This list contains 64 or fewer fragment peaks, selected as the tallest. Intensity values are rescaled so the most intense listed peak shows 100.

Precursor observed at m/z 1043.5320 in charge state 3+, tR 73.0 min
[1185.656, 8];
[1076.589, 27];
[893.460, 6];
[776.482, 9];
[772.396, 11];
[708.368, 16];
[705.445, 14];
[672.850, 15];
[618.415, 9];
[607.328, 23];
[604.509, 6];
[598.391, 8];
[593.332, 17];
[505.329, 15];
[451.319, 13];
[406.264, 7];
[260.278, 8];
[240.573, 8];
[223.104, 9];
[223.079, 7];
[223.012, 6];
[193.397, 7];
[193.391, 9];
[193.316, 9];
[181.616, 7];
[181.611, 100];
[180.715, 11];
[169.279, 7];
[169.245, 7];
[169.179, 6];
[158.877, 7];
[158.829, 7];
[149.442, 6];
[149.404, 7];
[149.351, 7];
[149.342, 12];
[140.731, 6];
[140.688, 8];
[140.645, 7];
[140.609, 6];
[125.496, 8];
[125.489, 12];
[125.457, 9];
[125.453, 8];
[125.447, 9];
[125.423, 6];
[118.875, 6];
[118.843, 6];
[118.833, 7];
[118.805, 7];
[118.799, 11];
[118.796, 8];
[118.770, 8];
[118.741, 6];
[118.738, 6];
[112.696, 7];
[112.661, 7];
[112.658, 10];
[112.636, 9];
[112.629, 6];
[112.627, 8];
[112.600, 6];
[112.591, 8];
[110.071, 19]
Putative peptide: [TMTpro]-TVLSANADHMAQIEGLMDDVDFK[TMTpro]
Conf.: high
PTMs: a TMTpro tag on the N-terminus and a TMTpro tag on K23; Elemental formula: C123[13C]14H220N30[15N]4O44S2; Monoisotopic mass: 3127.5815 Da; Mass error: -2.3 ppm; Share of listed intensity explained: 28%; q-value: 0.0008; Organism: Homo sapiens; Precursor neutral mass: 3127.574 Da; Order not shown by the fragments: N6-D8, I13-E14, G15-D21
Fragment annotation: 110.071 Imm-H, 406.264 b1, 451.319 y1, 505.329 b2, 598.391 y2, 607.328 b9^2+, 618.415 b3, 672.850 b10^2+, 705.445 b4, 708.368 b11^2+, 772.396 b12^2+, 776.482 b5, 893.460 b14^2+, 1076.589 b8

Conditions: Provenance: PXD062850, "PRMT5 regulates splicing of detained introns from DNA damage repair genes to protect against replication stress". Sample source (organism): Homo sapiens. Experimental condition: material: Merkel cell carcinoma cells. The digestion used trypsin. Tandem mass spectra were obtained on Orbitrap Eclipse by means of HCD fragmentation.